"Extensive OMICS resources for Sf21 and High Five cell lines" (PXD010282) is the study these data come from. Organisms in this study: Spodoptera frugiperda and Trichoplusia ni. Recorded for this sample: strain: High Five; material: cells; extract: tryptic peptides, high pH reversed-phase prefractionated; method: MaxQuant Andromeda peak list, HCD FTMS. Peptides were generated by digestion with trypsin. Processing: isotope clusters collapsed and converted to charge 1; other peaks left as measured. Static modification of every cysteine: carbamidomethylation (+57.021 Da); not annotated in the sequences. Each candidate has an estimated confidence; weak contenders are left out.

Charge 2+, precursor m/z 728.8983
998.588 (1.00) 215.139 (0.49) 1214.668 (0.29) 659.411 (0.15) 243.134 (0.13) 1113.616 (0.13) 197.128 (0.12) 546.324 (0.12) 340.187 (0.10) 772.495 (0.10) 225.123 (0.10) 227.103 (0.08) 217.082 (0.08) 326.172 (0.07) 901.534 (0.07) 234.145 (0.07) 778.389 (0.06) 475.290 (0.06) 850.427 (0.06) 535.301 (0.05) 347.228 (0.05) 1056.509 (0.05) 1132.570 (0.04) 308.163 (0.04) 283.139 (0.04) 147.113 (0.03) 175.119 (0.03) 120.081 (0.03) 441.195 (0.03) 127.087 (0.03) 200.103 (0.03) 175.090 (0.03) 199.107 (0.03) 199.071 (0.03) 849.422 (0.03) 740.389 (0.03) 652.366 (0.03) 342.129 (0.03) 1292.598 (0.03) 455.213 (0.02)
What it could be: {"EITDPELLAQLSK": "99%"}
PTMs: none
Formula: C64H109N15O23
Monoisotopic mass: 1455.7821 Da
Error: -0.0 ppm
Share of listed intensity explained: 83%
Bond coverage: 11 of 12
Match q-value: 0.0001
Order not shown by the fragments: E1-I2
What each peak is: 998.588: y9, 215.139: a2, 1214.668: y11, 659.411: y6, 243.134: b2, 1113.616: y10, 546.324: y5, 340.187: int(PEL), 772.495: y7, 225.123: b2-H2O, 227.103: int(PE), 217.082: int(TD), 326.172: b3-H2O, 901.534: y8, 234.145: y2, 475.290: y4, 347.228: y3, 147.113: y1, 441.195: b4-H2O, 200.103: int(AQ), 199.107: int(PE-CO), 199.071: int(TD-H2O), 652.366: int(PELLAQ), 342.129: int(DPE), 455.213: int(DPEL)